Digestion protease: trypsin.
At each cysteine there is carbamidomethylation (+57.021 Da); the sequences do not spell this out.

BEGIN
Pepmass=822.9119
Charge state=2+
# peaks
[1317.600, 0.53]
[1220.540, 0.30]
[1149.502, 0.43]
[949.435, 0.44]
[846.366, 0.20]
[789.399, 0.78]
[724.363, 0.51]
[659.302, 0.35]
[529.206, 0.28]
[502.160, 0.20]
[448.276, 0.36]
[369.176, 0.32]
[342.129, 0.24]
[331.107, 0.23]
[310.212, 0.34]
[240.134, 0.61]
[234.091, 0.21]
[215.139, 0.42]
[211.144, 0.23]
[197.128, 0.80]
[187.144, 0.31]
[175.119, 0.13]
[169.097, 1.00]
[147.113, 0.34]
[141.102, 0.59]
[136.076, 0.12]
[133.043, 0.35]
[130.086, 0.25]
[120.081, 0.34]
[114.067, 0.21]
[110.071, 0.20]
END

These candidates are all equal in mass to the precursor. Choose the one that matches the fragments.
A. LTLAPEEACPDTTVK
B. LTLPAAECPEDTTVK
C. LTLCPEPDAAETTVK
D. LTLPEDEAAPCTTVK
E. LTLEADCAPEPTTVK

Answer: B (LTLPAAECPEDTTVK). Ion types: b and y; matched: 6 for A, 9 for B, 5 for C, 6 for D and 5 for E.

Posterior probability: 99%
Assignments: 130.086 y1-NH3; 133.043 C(cam) immonium; 141.102 int. PA-CO; 147.113 y1; 169.097 int. PA; 187.144 a2; 197.128 b2-H2O; 211.144 int. LP; 215.139 b2; 240.134 int. PAA; 310.212 b3-H2O; 342.129 int. PED; 369.176 int. PAAE; 448.276 y4; 502.160 int. CPED; 529.206 int. PAAEC; 659.302 y12(2+); 789.399 y7; 949.435 y8; 1149.502 y10; 1220.540 y11; 1317.600 y12